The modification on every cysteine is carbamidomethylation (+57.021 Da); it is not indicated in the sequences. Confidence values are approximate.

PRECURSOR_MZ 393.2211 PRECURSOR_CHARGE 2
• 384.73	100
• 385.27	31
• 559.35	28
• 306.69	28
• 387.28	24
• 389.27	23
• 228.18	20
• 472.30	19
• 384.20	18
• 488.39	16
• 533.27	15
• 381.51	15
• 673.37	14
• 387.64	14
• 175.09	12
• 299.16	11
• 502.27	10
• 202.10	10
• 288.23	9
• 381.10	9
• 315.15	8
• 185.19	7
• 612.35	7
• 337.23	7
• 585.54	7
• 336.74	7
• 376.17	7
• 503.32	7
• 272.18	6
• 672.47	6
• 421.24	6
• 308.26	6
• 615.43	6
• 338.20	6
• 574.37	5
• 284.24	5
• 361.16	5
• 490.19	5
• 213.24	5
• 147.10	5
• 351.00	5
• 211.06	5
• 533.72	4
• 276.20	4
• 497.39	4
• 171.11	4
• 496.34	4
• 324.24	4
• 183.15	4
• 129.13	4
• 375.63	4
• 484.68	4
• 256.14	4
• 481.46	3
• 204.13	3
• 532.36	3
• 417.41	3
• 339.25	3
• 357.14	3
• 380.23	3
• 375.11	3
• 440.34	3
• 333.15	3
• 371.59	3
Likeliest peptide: IGIPEEK [95%]
Elemental formula: C35H60N8O12 | Monoisotopic mass: 784.4331 Da | Error: -6.9 ppm | Residues the ladder does not order: none
Assigned peaks: 147.10 [y1], 276.20 [y2], 502.27 [y4], 615.43 [y5], 672.47 [y6], 171.11 [b2], 284.24 [b3], 381.51 [b4], 129.13 [y1-H2O], 387.28 [y3-H2O], 256.14 [a3], 384.20 [precursor-H2O++]

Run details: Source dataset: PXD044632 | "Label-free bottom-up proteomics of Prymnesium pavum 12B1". Sample: Prymnesium parvum. The sample: strain: 12B1; material: lyophilized cell pellet; extract: tryptic peptides (urea/SDS lysate). The sample was digested using trypsin. Precursors were fragmented using CID; instrument: Orbitrap Fusion. Low-resolution MS/MS; allow 0.5 m/z on fragment masses.